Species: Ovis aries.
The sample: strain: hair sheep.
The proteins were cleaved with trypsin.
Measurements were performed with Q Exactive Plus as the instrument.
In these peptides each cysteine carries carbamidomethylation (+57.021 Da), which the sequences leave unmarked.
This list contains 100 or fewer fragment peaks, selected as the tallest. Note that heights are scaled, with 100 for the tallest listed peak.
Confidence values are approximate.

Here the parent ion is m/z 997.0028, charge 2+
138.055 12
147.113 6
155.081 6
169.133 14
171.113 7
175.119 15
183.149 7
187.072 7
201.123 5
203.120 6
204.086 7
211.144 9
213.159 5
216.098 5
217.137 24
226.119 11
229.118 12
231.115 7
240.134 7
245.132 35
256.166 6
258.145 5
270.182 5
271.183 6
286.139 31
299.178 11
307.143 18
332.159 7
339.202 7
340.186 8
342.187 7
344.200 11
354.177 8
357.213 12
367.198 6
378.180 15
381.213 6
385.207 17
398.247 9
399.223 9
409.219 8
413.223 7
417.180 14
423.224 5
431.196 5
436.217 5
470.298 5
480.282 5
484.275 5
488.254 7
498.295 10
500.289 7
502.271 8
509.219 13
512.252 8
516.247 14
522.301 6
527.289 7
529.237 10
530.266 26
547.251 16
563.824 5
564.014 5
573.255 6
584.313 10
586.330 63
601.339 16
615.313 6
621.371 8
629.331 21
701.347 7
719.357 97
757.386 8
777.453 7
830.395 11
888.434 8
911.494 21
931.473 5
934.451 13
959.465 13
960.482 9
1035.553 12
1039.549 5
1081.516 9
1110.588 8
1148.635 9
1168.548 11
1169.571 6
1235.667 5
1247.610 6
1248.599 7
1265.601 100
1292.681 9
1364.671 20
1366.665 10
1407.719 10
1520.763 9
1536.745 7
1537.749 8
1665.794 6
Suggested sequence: LMVEGVVPSFSQPLMACK
Conf.: 99%
Molecular formula: C88H145N21O25S3
Intensity explained: 49%
From protein: Uncharacterized protein (IQCN, A0AC11ESG5)
Protein positions: 1819-1836
Species: Ovis aries
Measured neutral mass: 1991.991 Da
Residues the ladder does not order: L1-M2, S11-Q12, P13-L14
Peak identities: 147.113 y1, 217.137 a2, 245.132 b2, 256.166 internal GVV, 286.139 internal VEG, 307.143 y2, 332.159 internal PSF, 339.202 internal QPL, 342.187 internal PLM, 344.200 b3, 378.180 y3, 385.207 internal VEGV, 413.223 internal PLMA, 417.180 internal MVEG, 502.271 a5, 509.219 y4, 512.252 b5-H2O, 530.266 b5, 547.251 internal PSFSQ, 573.255 internal PLMAC, 601.339 a6, 629.331 b6, 719.357 y6, 830.395 y7-NH3, 934.451 y8, 1081.516 y9, 1168.548 y10, 1265.601 y11, 1364.671 y12, 1520.763 y14